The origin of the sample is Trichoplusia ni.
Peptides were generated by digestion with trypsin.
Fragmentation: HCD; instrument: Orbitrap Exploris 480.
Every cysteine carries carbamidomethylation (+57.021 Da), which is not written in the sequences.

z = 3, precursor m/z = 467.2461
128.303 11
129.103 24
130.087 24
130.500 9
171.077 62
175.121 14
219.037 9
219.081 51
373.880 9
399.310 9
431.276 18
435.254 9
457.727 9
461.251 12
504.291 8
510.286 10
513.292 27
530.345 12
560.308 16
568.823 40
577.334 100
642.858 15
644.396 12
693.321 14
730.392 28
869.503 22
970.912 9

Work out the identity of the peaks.
577.33 y9++ | 219.08 a2 | 568.82 y9-NH3++ | 129.10 y1-H2O | 130.09 y1-NH3 | 869.50 y7 | 431.28 y3 | 642.86 y10++ | 644.40 y5 | 461.25 prec-H2O+++ | 530.35 y4 | 510.29 int. QRPQ | 435.25 y7++

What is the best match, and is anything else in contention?
DMQRPQNVQRK (99%)

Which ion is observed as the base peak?
m/z 577.334 is assigned as y9++, that is, the last 9 residues (QRPQNVQRK), charge 2+.

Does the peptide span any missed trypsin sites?
The peptide has 1, after R10.

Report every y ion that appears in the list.
y3, y4, y5, y7, y9 and y10.

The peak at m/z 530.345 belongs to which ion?
m/z 530.345, ion y4, the last 4 residues (VQRK), charge 1+.